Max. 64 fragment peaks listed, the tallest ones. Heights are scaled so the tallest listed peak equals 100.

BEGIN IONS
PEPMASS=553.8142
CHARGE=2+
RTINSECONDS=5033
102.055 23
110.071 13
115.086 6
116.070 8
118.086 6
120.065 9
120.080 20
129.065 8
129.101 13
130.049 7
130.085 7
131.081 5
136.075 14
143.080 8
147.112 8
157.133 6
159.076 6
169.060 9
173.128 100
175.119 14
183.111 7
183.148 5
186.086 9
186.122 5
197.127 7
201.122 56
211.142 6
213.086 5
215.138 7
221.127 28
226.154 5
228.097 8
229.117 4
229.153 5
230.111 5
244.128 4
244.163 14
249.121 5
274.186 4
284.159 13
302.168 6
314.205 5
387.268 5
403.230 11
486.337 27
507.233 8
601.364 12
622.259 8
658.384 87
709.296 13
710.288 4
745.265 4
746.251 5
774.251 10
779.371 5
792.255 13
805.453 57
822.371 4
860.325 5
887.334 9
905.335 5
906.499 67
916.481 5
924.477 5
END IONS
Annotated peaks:
- 175.12: y(1) +R
- 274.19: y(2) +V
- 387.27: y(3) +I
- 486.34: y(4) +V
- 601.36: y(5) +D
- 658.38: y(6) +G
- 805.45: y(7) +F
- 403.23: y(7)++
- 906.50: y(8) +T
- 201.12: b(2) +SL
- 302.17: b(3) +T
- 183.11: b(2)-H2O
- 284.16: b(3)-H2O
- 173.13: a(2)
- 197.13: LT-H2O internal
- 215.14: LT internal
- 221.13: TF-CO internal
- 249.12: TF internal
- 120.08: F immonium
Putative peptide: SLTFGDVIVR [secure]
Mods: none
Formula: C50H83N13O15
Backbone bonds with an ion: 8 of 9
Protein match: Phosphate propanoyltransferase (GXM18_13190, A0ABX6JC79)
Organism: Blautia producta
Stretches of unproven order: S1-L2

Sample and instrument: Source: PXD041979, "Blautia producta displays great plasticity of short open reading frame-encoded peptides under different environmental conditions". organism=Blautia producta ATCC 27340 = DSM 2950. Sample conditions: strain: DSM 2950; genome: CP039126; material: cells; time: exponential phase; medium: YCFA; extract: low-molecular-weight fraction, basic depletion (ACN/TEAB). The proteins underwent trypsin digestion. Tandem mass spectra were obtained by HCD.